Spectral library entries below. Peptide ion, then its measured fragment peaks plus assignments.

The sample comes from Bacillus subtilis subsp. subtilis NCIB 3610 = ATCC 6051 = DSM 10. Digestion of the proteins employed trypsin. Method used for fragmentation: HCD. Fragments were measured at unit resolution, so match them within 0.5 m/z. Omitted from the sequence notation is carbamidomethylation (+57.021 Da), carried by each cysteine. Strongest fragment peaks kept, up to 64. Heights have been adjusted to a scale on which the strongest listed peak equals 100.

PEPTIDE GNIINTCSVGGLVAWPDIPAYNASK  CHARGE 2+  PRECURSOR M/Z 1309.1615
216.15 -- 5 (y2-H2O)
228.23 -- 4
234.13 -- 5 (y2)
257.16 -- 6 (a3)
285.14 -- 31 (b3)
286.08 -- 7
305.20 -- 7 (y3)
332.18 -- 6
341.13 -- 4
370.17 -- 5 (a4)
398.17 -- 9 (b4)
399.17 -- 4
419.20 -- 16 (y4)
420.19 -- 4 (y4 iso1)
436.23 -- 4
445.75 -- 9
467.17 -- 4
485.10 -- 4
495.17 -- 5 (b5-NH3)
512.17 -- 4 (b5)
517.14 -- 7
527.02 -- 4
544.10 -- 4
556.40 -- 4
566.19 -- 6
582.19 -- 12 (y5)
583.22 -- 8
584.24 -- 5
595.39 -- 4 (b6-H2O)
596.29 -- 5 (b6-NH3)
604.18 -- 4
613.21 -- 5 (b6)
614.13 -- 4
640.51 -- 5
655.31 -- 4
657.13 -- 6
658.06 -- 4
673.32 -- 4
682.24 -- 4
732.18 -- 6
733.20 -- 7 (y7-NH3)
734.16 -- 6
750.30 -- 100 (y7)
751.34 -- 51 (y7 iso1)
752.27 -- 9
756.39 -- 8 (b7-NH3)
771.15 -- 6
772.14 -- 5
827.91 -- 5
842.15 -- 5
843.24 -- 7 (b8-NH3)
863.38 -- 20 (y8)
864.40 -- 9 (y8 iso1)
914.34 -- 4
941.30 -- 5 (b9-H2O)
942.32 -- 10 (b9-NH3)
943.38 -- 5 (b9-NH3 iso1)
959.39 -- 5 (b9)
960.36 -- 5 (y9-H2O)
1057.27 -- 4
1058.43 -- 10 (y10-NH3)
1075.45 -- 76 (y10)
1076.61 -- 93
1169.43 -- 4 (b12-NH3)
How sure: 99%

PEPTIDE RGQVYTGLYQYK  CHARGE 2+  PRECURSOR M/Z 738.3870
209.16 -- 10
213.15 -- 5
246.14 -- 9
247.05 -- 8
249.02 -- 6
264.08 -- 8
274.14 -- 8
275.08 -- 5
292.05 -- 37 (y2-H2O)
292.99 -- 7
310.19 -- 77 (y2)
311.27 -- 8
320.12 -- 6
324.17 -- 7 (b3-H2O)
342.19 -- 8 (b3)
344.08 -- 13
372.86 -- 21
375.93 -- 6
381.86 -- 5
409.17 -- 5
413.21 -- 9 (a4)
420.11 -- 21 (y3-H2O)
421.12 -- 43 (y3-NH3)
437.20 -- 22 (y7^2+)
438.23 -- 25 (y3)
441.19 -- 16 (b4)
476.21 -- 5
519.65 -- 5
521.91 -- 5
550.25 -- 16
576.07 -- 7
601.20 -- 14 (y4)
604.17 -- 14 (b5)
649.22 -- 17
661.14 -- 5
674.09 -- 5
705.25 -- 6 (b6)
706.09 -- 6
710.24 -- 6
720.14 -- 9
721.12 -- 5
729.97 -- 30
734.34 -- 5 (a7)
762.42 -- 64 (b7)
771.35 -- 6 (y6)
780.12 -- 5
830.36 -- 5
847.35 -- 41
848.34 -- 8
858.33 -- 5 (b8-NH3)
875.39 -- 100 (b8)
876.52 -- 28 (b8 iso1)
993.45 -- 7
1010.46 -- 61
1011.52 -- 12
1022.41 -- 6
1038.49 -- 81 (b9)
1039.57 -- 27 (b9 iso1)
1055.46 -- 12
1122.53 -- 8
1138.53 -- 40
1139.55 -- 13
1166.61 -- 71 (b10)
1167.68 -- 27 (b10 iso1)
How sure: 99%

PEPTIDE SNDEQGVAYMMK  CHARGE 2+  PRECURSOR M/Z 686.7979
200.31 -- 9
201.11 -- 27
202.12 -- 21 (b2)
215.19 -- 6
226.18 -- 9
228.19 -- 7
229.14 -- 10
235.11 -- 6
244.20 -- 39
245.18 -- 10
278.21 -- 21 (y2)
286.27 -- 18
294.17 -- 7
295.14 -- 6
298.17 -- 20
300.14 -- 13 (b3-NH3)
315.22 -- 100
317.16 -- 23 (b3)
328.17 -- 6
341.15 -- 8
343.18 -- 8
358.21 -- 11
365.14 -- 8
366.12 -- 9
369.13 -- 10
371.13 -- 6
383.06 -- 9
386.20 -- 30
391.17 -- 6 (y3-H2O)
397.20 -- 12
401.14 -- 9
409.23 -- 24 (y3)
410.28 -- 7 (y3 iso1)
411.17 -- 11
414.14 -- 26
428.24 -- 12 (b4-H2O)
429.17 -- 7
430.25 -- 6
445.24 -- 25
446.15 -- 7 (b4)
482.28 -- 7
499.23 -- 7
502.21 -- 14
560.30 -- 14
572.22 -- 20 (y4)
573.11 -- 8 (y4 iso1)
586.24 -- 6 (y10^2+)
643.22 -- 32 (y5 or y11^2+)
644.23 -- 6
647.19 -- 34
665.53 -- 7
760.24 -- 20
799.32 -- 31 (y7)
800.36 -- 11 (y7 iso1)
847.37 -- 90
910.27 -- 14
927.43 -- 9 (y8)
960.47 -- 76
974.37 -- 8
1056.39 -- 6 (y9)
1059.60 -- 16
1144.59 -- 6
1171.49 -- 10 (y10)
1174.56 -- 47
How sure: 99%